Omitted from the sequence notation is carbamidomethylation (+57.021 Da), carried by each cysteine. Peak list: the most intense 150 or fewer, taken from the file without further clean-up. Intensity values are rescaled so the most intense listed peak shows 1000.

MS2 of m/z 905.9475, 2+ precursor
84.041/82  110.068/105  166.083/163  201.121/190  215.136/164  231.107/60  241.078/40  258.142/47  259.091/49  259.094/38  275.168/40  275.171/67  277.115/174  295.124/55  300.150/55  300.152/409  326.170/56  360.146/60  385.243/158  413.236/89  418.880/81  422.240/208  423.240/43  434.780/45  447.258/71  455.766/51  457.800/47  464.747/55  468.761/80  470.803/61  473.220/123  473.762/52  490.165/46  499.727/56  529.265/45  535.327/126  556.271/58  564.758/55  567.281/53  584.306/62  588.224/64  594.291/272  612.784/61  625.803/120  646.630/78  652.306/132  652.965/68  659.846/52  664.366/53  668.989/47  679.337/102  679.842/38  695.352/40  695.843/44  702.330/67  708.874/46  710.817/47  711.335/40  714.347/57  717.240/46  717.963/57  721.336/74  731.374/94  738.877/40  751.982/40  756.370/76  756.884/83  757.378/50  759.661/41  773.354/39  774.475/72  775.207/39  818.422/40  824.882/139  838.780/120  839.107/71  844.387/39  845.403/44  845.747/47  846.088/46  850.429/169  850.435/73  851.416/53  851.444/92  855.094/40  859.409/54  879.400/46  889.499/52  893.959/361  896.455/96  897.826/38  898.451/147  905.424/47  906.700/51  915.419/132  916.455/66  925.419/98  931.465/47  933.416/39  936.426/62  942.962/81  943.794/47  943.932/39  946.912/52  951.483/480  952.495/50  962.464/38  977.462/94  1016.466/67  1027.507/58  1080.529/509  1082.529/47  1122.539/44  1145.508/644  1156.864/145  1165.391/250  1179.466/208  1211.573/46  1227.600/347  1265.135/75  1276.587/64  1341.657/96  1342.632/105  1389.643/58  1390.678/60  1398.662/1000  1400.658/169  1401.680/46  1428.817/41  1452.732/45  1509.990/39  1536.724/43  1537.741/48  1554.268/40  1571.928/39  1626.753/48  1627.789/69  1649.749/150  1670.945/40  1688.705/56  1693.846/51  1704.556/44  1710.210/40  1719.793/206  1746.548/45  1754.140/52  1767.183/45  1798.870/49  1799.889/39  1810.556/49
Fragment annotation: 275.171: y2; 422.240: y3; 535.327: y4; 664.366: y5; 850.429: y7; 951.483: y8; 1080.529: y9; 1227.600: y10; 1341.657: y11; 1398.662: y12; 756.370: y13²⁺; 1626.753: y14; 300.152: b3; 413.236: b4; 584.306: b6; 731.374: b7; 1276.587: b12; 1389.643: b13; 1536.724: b14; 258.142: y2-NH3; 567.281: b6-NH3; 714.347: b7-NH3; 385.243: a4; 423.240: y3 isotope; 952.495: y8 isotope; 1537.741: b14 isotope
Peptide call: IADIGNFETGEEIFQK
Match confidence: 0.99
Mass error: +1.1 ppm; Matched intensity: 31%; Bond coverage: 12 of 15; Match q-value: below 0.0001; Protein: DNA repair and recombination protein RadA (radA, A0A1N5SRZ5)

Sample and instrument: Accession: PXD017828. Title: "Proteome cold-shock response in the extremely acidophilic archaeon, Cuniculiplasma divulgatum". Sample origin: Cuniculiplasma divulgatum. Sample details: strain: S5 (JCM 30642T); material: cells; medium: modified DSMZ medium 88. Enzyme: trypsin.